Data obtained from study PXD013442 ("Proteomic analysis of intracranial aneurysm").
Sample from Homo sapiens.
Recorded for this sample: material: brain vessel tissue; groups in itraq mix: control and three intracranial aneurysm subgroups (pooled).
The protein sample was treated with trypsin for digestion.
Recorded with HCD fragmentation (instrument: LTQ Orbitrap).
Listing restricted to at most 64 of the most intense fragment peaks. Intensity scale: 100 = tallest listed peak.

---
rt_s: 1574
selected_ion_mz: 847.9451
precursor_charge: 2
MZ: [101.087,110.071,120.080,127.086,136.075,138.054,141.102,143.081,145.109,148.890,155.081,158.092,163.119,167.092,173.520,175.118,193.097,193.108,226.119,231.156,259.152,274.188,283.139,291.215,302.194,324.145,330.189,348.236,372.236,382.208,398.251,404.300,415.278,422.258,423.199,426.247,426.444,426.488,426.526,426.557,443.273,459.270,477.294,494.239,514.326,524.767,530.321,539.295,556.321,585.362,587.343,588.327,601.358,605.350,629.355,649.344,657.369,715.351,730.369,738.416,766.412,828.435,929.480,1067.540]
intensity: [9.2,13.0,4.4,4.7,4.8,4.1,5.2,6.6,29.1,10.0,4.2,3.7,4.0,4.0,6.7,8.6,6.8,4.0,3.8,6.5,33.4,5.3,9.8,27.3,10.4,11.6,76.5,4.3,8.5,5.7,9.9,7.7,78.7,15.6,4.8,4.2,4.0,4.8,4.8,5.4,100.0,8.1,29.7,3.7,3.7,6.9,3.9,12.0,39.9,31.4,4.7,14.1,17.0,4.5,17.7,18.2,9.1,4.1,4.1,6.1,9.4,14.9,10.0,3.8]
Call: [iTRAQ4plex]-NALWHTGNTPGQVR, confident
Mods: an iTRAQ 4-plex tag on the N-terminus | Theoretical neutral mass: 1693.8770 Da | Intensity explained: 65% | Backbone bonds with an ion: 11 of 13 | Precursor neutral mass: 1693.876 Da
Identified fragments:
m/z 110.07: immonium H
m/z 127.09: internal-PG-CO
m/z 145.11: tag ion
m/z 155.08: internal-PG
m/z 158.09: y(1)-NH3+
m/z 175.12: y(1)+
m/z 231.16: a(1)+
m/z 259.15: b(1)+
m/z 274.19: y(2)+
m/z 283.14: internal-PGQ
m/z 302.19: a(2)+
m/z 324.15: internal-WH
m/z 330.19: b(2)+
m/z 382.21: internal-PGQV
m/z 415.28: a(3)+
m/z 426.25: b(3)-NH3+
m/z 443.27: b(3)+
m/z 459.27: y(4)+
m/z 524.77: y(10)-H2O++
m/z 539.30: y(5)-NH3+
m/z 556.32: y(5)+
m/z 601.36: a(4)+
m/z 629.36: b(4)+
m/z 657.37: y(6)+
m/z 738.42: a(5)+
m/z 766.41: b(5)+
m/z 828.44: y(8)+
m/z 929.48: y(9)+